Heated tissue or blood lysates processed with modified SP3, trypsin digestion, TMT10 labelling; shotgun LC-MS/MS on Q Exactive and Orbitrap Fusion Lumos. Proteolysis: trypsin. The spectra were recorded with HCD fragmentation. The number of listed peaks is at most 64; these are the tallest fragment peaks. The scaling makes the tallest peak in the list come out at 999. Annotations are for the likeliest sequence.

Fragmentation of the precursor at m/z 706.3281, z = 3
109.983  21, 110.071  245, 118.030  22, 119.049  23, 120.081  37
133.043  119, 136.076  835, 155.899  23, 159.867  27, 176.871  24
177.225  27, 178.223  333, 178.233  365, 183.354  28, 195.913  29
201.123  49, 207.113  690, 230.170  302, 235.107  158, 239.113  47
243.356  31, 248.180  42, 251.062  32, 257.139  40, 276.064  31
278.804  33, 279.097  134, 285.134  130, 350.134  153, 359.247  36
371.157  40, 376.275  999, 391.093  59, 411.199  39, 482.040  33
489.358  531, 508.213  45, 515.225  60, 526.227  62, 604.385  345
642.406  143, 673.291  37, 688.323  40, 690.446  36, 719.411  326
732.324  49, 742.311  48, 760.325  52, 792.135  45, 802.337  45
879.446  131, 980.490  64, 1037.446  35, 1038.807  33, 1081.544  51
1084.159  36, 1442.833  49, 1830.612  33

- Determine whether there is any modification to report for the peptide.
  Yes, it is modified: carbamidomethylation on C12 and a TMT 6/10/11-plex tag on K16.

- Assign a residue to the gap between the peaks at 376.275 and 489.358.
  Taking the difference yields 113.083, in agreement with leucine or isoleucine (L/I), residue mass 113.084.

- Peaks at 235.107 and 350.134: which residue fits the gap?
  The interval measures 115.027 and matches aspartate (D), residue mass 115.027.

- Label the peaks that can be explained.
  Imm-H = 110.071; Imm-F = 120.081; Imm-C(cam) = 133.043; Imm-Y = 136.076; a2+ = 207.113; whole tag = 230.170; b2+ = 235.107; int TH = 239.113; int HF-CO = 257.139; int C(+57.02)D = 276.064; int YD = 279.097; int HF = 285.134; b3+ = 350.134; y1-NH3+ = 359.247; y1+ = 376.275; int C(+57.02)DD = 391.093; int ATTH = 411.199; y2+ = 489.358; int THFE = 515.225; y3+ = 604.385; y4+ = 719.411; a7+ = 732.324; b7-H2O+ = 742.311; b7+ = 760.325; y5+ = 879.446; y6+ = 980.490; y7+ = 1081.544

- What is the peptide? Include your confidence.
  AYDATTHFETTC(+57.02)DDIK(+229.16) (0.99)

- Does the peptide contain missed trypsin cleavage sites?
  Missed cleavages: none.

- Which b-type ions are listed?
  b2, b3 and b7.

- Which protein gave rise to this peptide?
  Rab GDP dissociation inhibitor beta (Gdi2, P50399), residues 403 to 418.